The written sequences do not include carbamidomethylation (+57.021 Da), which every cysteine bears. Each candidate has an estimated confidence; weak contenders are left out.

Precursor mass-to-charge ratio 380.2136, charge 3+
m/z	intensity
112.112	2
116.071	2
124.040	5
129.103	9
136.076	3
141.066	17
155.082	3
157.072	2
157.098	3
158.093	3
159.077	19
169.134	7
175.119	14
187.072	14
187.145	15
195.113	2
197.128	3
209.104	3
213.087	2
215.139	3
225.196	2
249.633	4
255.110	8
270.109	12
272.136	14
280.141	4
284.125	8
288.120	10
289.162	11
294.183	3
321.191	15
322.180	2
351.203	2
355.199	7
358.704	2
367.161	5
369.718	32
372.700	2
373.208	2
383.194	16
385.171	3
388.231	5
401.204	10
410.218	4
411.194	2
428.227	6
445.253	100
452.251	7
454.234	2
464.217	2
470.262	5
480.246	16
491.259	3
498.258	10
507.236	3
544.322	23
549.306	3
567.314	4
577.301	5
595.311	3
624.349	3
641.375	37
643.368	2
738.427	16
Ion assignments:
445.253  y4
641.375  y6
369.718  y7^2
544.322  y5
159.077  a2
738.427  y7
480.246  b5-H2O
383.194  b4-H2O
321.191  y6^2
187.145  internal TL-CO
175.119  y1
187.072  b2
272.136  y2-NH3
270.109  b3-H2O
289.162  y2
288.120  b3
498.258  b5
401.204  b4
129.103  internal VG-CO
169.134  internal PV-CO
428.227  y4-NH3
388.231  y3
577.301  b6-H2O
470.262  a5
567.314  a6
215.139  internal TL
294.183  internal PPV
157.098  internal VG
595.311  b6
624.349  y6-NH3
197.128  internal PV
158.093  y1-NH3
373.208  a4
351.203  internal PPVG
195.113  internal PP
Peptide call: GETLPPVGVNR (0.99)
Error: +4.2 ppm
Intensity explained: 80%
Backbone bonds with an ion: 9 of 10

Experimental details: The sample analysed here came from Homo sapiens. Proteins were digested with trypsin. Tandem mass spectra were obtained by HCD.